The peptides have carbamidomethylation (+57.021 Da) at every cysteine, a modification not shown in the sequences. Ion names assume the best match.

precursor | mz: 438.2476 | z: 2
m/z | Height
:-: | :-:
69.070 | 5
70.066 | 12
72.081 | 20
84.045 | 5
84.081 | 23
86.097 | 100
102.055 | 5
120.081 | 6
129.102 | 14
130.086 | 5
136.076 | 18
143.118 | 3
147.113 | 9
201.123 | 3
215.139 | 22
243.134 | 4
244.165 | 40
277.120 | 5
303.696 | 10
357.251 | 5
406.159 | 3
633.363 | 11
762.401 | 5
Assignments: 147.113 (y1 +K) | 244.165 (y2 +P) | 357.251 (y3 +L) | 633.363 (y5 +FE) | 762.401 (y6 +E) | 243.134 (b2 +IE) | 129.102 (y1-18) | 130.086 (y1-17) | 215.139 (a2) | 277.120 (int EF) | 406.159 (int EFE) | 70.066 (imm. P) | 84.045 (imm. E-18) | 84.081 (imm. K-17) | 86.097 (imm. L/I) | 102.055 (imm. E) | 120.081 (imm. F)
Sequence: IEFELPK
Probability correct: 0.99
Chemical formula: C42H66N8O12
Cleavages seen: 5 of 6
Protein match: Gramicidin S synthetase (SMU_1341c, Q8DTJ6)
Protein positions: 358-364
Organism: Streptococcus mutans
Observed mass: 874.481 Da

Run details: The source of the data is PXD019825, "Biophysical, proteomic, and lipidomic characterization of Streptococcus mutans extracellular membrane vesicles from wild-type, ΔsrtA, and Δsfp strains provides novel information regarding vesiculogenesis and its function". The sample was prepared from Streptococcus mutans serotype C. Sample conditions: material: cytoplasmic membrane; medium: Terleckyj defined medium; genotype: srtA deletion. The proteins had been digested by trypsin. Spectrometer: Q Exactive HF.